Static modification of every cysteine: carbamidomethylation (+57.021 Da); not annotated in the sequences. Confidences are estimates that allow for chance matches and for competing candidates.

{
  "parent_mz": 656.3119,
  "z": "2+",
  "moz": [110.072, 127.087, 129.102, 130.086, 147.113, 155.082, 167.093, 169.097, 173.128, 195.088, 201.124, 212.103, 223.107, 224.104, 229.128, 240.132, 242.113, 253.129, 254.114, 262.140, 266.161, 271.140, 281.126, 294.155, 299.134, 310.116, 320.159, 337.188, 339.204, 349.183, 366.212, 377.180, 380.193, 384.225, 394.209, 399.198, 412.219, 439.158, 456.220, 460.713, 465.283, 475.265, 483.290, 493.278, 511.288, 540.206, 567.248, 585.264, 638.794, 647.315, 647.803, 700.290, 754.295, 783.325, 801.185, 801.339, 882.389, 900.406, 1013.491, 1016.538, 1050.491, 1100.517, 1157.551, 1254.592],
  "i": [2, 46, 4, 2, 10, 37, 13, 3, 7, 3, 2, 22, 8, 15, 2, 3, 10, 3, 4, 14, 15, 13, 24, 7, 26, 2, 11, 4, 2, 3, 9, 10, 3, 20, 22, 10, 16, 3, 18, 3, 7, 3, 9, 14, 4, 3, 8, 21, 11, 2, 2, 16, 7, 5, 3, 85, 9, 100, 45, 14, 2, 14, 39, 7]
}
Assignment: GPGSLVTDEGHDK
Est. probability: 0.99
Molecular formula: C54H86N16O22
Calculated monoisotopic mass: 1310.6103 Da
Mass error: -0.8 ppm
Intensity explained: 84%
Cleavages seen: 12 of 12
From protein: Catalase-peroxidase (katG, A0A2J8CR15)
Residues: 209-221
Protein's organism: Verticillium dahliae
Precursor neutral mass: 1310.609 Da
Order not shown by the fragments: none
Marked peaks:
110.072: imm H
127.087: a(2)
129.102: y(1)-H2O
130.086: y(1)-NH3
147.113: y(1)
155.082: b(2)
167.093: internal-GH-CO
173.128: internal-SL-CO
195.088: internal-GH
201.124: internal-SL
212.103: b(3)
224.104: internal-PGS-H2O
242.113: internal-PGS
262.140: y(2)
271.140: a(4)
281.126: b(4)-H2O
299.134: b(4)
310.116: internal-GHD
384.225: a(5)
394.209: b(5)-H2O
399.198: y(3)
412.219: b(5)
439.158: internal-DEGH
456.220: y(4)
483.290: a(6)
493.278: b(6)-H2O
511.288: b(6)
567.248: y(5)-H2O
585.264: y(5)
647.803: precursor-NH3++
700.290: y(6)
783.325: y(7)-H2O
801.339: y(7)
882.389: y(8)-H2O
900.406: y(8)
1013.491: y(9)
1050.491: b(11)
1100.517: y(10)
1157.551: y(11)
1254.592: y(12)

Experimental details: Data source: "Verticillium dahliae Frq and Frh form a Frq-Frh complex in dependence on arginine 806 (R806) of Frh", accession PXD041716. The sample originates from Verticillium dahliae JR2. Sample conditions: strain: JR2; material: mycelium; medium: simulated xylem medium; time: 2 days; extract: GFP pull-down eluate. Digestion: trypsin. The instrument used was Q Exactive HF. These are deconvoluted peaks, so an ion of higher charge, the precursor included, can appear at its 1+ m/z.